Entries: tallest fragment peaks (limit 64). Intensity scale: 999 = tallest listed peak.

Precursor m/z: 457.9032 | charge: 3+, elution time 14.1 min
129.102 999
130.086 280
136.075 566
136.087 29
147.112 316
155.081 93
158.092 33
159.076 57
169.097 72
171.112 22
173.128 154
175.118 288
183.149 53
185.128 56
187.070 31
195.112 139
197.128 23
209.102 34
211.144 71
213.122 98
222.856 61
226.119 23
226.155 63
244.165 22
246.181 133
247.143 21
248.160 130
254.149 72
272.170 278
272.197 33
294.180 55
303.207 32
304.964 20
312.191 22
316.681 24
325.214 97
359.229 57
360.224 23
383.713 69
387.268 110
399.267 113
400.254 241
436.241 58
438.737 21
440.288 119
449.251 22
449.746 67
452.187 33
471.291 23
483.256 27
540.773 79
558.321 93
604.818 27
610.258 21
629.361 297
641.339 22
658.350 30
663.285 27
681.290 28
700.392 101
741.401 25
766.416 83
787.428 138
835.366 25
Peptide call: YKDAQHASAPGVK [99%]
Elemental formula: C60H94N18O19
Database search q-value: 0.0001
Protein match: RNA-binding protein 28 (Rbm28, Q8CGC6)
Residues: 195-207
Protein's organism: Mus musculus
Observed mass: 1370.688 Da
Residues whose order the peaks leave open: A4-Q5
Peak assignments: 129.10 is y1-H2O | 130.09 is y1-NH3 | 136.08 is imm Y | 147.11 is y1 | 226.12 is internal-APG | 246.18 is y2 | 254.15 is internal-PGV | 303.21 is y3 | 383.71 is y8^2 | 400.25 is y4 | 438.74 is y9-H2O^2 | 452.19 is internal-DAQH | 471.29 is y5 | 483.26 is y10^2 | 540.77 is y11^2 | 558.32 is y6 | 604.82 is y12^2 | 629.36 is y7 | 766.42 is y8

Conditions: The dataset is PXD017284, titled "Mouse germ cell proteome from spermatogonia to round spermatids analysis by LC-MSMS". organism=Mus musculus. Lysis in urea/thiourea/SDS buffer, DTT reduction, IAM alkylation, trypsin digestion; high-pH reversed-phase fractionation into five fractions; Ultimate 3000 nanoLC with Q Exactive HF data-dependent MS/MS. Recorded for this sample: material: male germ cells; fraction: fraction 2. enzyme=trypsin. The mass spectrometer used was Q Exactive HF, with HCD as the fragmentation method.